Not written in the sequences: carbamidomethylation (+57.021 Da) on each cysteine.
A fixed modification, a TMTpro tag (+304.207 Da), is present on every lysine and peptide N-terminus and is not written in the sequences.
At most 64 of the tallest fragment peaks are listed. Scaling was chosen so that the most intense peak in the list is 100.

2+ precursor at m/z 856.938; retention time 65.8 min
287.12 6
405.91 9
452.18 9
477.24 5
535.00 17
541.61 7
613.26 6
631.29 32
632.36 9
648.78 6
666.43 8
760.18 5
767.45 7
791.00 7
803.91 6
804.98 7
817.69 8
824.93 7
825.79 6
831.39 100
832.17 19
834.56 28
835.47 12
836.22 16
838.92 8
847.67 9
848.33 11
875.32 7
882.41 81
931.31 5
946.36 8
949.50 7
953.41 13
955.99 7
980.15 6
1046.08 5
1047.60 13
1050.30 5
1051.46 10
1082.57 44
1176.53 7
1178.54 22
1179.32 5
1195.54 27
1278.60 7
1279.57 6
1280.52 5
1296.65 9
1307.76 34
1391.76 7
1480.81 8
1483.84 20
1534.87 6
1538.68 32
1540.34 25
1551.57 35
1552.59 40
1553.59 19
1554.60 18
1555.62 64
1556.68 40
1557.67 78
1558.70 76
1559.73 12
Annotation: 631.29 = y5, 831.39 = y7 +AE, 946.36 = y8 +D, 1047.60 = y9 +T, 1178.54 = y10 +M, 1307.76 = y11 +E, 666.43 = b3 +TEM, 767.45 = b4 +T, 882.41 = b5 +D, 953.41 = b6 +A, 1082.57 = b7 +E, 1195.54 = b8 +L, 1296.65 = b9 +T, 1538.68 = b11 +IE, 287.12 = y2-NH3, 613.26 = y5-H2O, 1278.60 = b9-H2O, 1391.76 = b10-H2O, 847.67 = prec-H2O++, 632.36 = y5 13C
Putative peptide: TEMTDAELTIER (0.99)
Elemental formula: C65[13C]7H122N16[15N]2O27S
Theoretical neutral mass: 1711.8623 Da
Matched intensity: 40%
Bonds covered: 10 of 11
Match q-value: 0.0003
Source protein: 17-beta-hydroxysteroid dehydrogenase type 6 (Hsd17b6, Q9R092)
Location: 211-222
Residues whose order the peaks leave open: I10-E11

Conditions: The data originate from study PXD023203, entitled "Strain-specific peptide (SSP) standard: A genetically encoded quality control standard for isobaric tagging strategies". Sample organism: Mus musculus. The digesting enzyme was trypsin. Mass spectrometer: Orbitrap Eclipse. Fragmentation method: CID. Low-resolution MS/MS; allow 0.5 m/z on fragment masses.